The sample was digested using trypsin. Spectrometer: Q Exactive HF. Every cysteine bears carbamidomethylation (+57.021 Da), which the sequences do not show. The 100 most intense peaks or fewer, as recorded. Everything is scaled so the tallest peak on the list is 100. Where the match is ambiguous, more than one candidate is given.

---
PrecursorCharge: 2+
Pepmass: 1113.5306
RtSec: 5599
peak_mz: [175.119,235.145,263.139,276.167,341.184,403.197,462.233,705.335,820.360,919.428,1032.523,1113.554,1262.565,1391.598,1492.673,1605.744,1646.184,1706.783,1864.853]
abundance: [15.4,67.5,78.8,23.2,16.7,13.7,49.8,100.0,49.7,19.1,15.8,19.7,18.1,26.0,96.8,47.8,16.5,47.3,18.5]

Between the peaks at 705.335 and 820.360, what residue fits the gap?
It works out to 115.025, which fits aspartate (D) (residue mass 115.027).

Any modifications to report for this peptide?
None to report.

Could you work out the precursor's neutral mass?
2225.047 Da, calculated as (m/z − 1.00728) × 2.

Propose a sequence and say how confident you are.
  YVVSATLTEDDLVDGWGETR (99%)

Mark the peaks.
ion	m/z
y1	175.119
a2	235.145
b2	263.139
y2	276.167
y4	462.233
y6	705.335
y7	820.360
y8	919.428
y9	1032.523
y11	1262.565
y12	1391.598
y13	1492.673
y14	1605.744
y15	1706.783
y17	1864.853

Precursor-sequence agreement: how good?
Referenced to the computed m/z of 1113.5317, the error is -1.0 ppm.

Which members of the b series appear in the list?
b2.

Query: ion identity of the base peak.
The peak at m/z 705.335 is the ion y6, which here means the last 6 residues (GWGETR), charge 1+.

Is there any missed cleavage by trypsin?
No, none.